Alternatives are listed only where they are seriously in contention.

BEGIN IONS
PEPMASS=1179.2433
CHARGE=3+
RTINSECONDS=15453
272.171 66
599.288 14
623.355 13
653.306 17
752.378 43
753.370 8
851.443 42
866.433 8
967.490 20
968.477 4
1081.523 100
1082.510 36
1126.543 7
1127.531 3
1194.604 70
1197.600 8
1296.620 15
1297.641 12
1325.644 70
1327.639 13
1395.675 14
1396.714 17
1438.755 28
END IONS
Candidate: SEHWIVVSGM[Oxidation]AVVVNDTQELMLNTNESTFIR (confidence 85%); else SEHWIVVSGMAVVVNDTQELM[Oxidation]LNTNESTFIR (confidence 5%)
Modified residues: oxidation on M10 | Formula: C153H243N41O51S2 | Theoretical neutral mass: 3534.7123 Da | Error: -1.2 ppm | Matched intensity: 67% | Organism: Pseudomonas putida | Measured neutral mass: 3534.708 Da | Order not shown by the fragments: S1-I5, S8-M10, A11-E19, N25-E26, S27-R31
Interpreted peaks for the leading candidate:
623.355,y5
653.306,b5
752.378,b6
851.443,b7
866.433,y7
967.490,y8
1081.523,y9
1194.604,y10
1197.600,y21++
1325.644,y11
1438.755,y12

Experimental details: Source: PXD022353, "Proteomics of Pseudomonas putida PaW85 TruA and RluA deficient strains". Sample organism: Pseudomonas putida KT2440. Experimental condition: strain: PaW85 (KT2440 isogenic); material: whole cells; genotype: truA deletion; medium: M9 glucose + casamino acids; time: mid-log phase. The protease here was trypsin. For these measurements the instrument was LTQ Orbitrap XL.